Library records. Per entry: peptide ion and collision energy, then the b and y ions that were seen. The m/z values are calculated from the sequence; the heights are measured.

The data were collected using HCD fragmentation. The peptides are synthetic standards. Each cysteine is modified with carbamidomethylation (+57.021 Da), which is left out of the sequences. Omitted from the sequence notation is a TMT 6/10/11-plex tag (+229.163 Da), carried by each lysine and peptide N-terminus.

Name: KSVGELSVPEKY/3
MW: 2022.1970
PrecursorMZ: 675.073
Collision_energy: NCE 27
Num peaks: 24
294.22 2 b1^2
337.73 2 b2^2
383.22 35 y4^2
387.27 10 b3^2
415.78 2 b4^2
432.76 3 y5^2
480.30 19 b5^2
536.84 24 b6^2
539.34 7 y2
580.36 63 b7^2
587.43 1 b1
629.89 100 b8^2
668.38 4 y3
678.42 1 b9^2
742.94 4 b10^2
765.43 77 y4
864.50 4 y5
951.53 6 y6
959.59 1 b5
1064.62 2 y7
1072.68 1 b6
1159.71 3 b7
1250.68 1 y9
1258.78 4 b8

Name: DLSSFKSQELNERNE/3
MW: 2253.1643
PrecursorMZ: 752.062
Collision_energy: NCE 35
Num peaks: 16
345.20 71 b1
418.20 43 y3
458.28 29 b2
545.31 14 b3
568.84 43 b6^2
612.36 29 b7^2
632.35 14 b4
676.38 29 b8^2
740.91 100 b9^2
774.37 43 y6
797.45 43 b10^2
854.47 29 b11^2
898.95 14 y13^2
918.99 29 b12^2
955.49 43 y14^2
1118.51 14 y9

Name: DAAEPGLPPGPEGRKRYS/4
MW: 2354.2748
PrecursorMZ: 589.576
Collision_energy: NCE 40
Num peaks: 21
345.20 16 b1
416.23 26 b2
425.21 1 y3
426.91 1 y9^3
459.26 28 y10^3
487.27 53 b3
491.61 25 y11^3
498.30 8 y6^2
611.35 6 y8^2
616.31 100 b4
639.86 12 y9^2
688.39 61 y10^2
713.37 10 b5
736.91 47 y11^2
770.39 74 b6
782.47 1 y4
793.45 2 y12^2
821.96 3 y13^2
870.49 3 y14^2
883.47 9 b7
995.59 2 y6

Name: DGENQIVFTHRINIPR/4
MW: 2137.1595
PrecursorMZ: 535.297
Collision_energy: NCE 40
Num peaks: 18
175.12 24 y1
272.17 22 y2
345.20 21 b1
384.75 4 y6^2
385.26 4 y3
402.22 57 b2
453.28 17 y7^2
499.30 11 y4
503.80 23 y8^2
531.26 73 b3
577.33 69 y9^2
612.38 19 y5
626.87 100 y10^2
645.30 46 b4
683.41 21 y11^2
747.44 2 y12^2
773.36 39 b5
886.45 3 b6

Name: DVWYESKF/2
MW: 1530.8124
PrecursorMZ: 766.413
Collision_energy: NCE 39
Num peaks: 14
166.09 2 y1
345.20 100 b1
444.27 47 b2
523.34 11 y2
610.38 21 y3
630.34 32 b3
683.87 2 b7^2
739.42 14 y4
793.41 13 b4
902.48 15 y5
922.45 16 b5
1009.48 5 b6
1088.56 8 y6
1187.63 5 y7

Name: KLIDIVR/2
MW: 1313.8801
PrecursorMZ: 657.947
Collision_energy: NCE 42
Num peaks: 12
175.12 100 y1
274.19 9 y2
387.27 84 y3
464.82 100 b4^2
502.30 7 y4
521.36 10 b5^2
570.89 4 b6^2
587.43 20 b1
700.51 8 b2
728.47 8 y6
813.60 6 b3
928.62 41 b4

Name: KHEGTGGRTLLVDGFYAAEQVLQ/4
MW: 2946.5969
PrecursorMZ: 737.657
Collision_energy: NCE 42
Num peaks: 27
147.08 78 y1
260.16 41 y2
294.22 5 b1^2
362.75 5 b2^2
427.27 14 b3^2
499.30 3 b10^3
536.99 7 b11^3
570.01 7 b12^3
587.43 13 b1
608.36 55 b13^3
627.36 72 b14^3
676.39 100 b15^3
724.49 3 b2
730.74 67 b16^3
748.44 8 b10^2
754.42 38 b17^3
778.10 7 b18^3
804.98 9 b11^2
853.53 5 b3
854.52 8 b12^2
912.03 52 b13^2
940.54 50 b14^2
1014.08 55 b15^2
1095.61 12 b16^2
1131.13 10 b17^2
1166.64 4 b18^2
1231.17 3 b19^2

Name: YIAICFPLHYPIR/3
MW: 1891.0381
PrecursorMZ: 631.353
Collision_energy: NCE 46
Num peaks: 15
175.12 25 y1
288.20 2 y2
343.19 6 y5^2
385.26 28 y3
393.23 45 b1
506.32 53 b2
548.32 23 y4
577.35 100 b3
685.38 16 y5
690.44 33 b4
798.46 7 y6
850.47 12 b5
895.51 13 y7
997.54 2 b6
1042.58 2 y8